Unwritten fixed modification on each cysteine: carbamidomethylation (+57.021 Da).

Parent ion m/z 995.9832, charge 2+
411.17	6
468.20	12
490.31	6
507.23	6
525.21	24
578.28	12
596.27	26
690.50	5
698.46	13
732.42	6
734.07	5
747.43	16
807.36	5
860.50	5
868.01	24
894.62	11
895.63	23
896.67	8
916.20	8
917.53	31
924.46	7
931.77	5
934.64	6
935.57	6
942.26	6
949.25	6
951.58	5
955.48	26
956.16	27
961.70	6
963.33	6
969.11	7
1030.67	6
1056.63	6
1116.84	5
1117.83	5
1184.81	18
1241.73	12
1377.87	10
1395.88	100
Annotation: [(490.31, "y4"), (690.50, "y6 +SL"), (747.43, "y7 +G"), (860.50, "y8 +L"), (917.53, "y9 +G"), (1030.67, "y10 +L"), (1184.81, "y12 +PG"), (1241.73, "y13 +G"), (1395.88, "y15 +PG"), (698.46, "y15^2"), (734.07, "y16^2 +A"), (868.01, "y20^2"), (411.17, "b6"), (468.20, "b7 +G"), (525.21, "b8 +G"), (596.27, "b9 +A"), (807.36, "b12 +PGG"), (961.70, "b14 +PG"), (1377.87, "y15-H2O"), (916.20, "y22-H2O^2"), (507.23, "b8-H2O"), (578.28, "b9-H2O"), (732.42, "b11-H2O"), (1056.63, "b15-H2O")]
Ranking:
- [Formyl]-GGGGPGGGAPGGPGLGLGSLGEER, probability 80%

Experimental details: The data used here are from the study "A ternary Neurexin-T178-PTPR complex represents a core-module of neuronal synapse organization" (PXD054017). The study's record names Mus musculus and Rattus norvegicus. Sample conditions: material: brain membrane fraction; treatment: affinity purification with anti-NLGN2; method: Orbitrap Elite, CID top10. The peptides result from digestion with trypsin. Fragment m/z values are accurate only to about 0.5.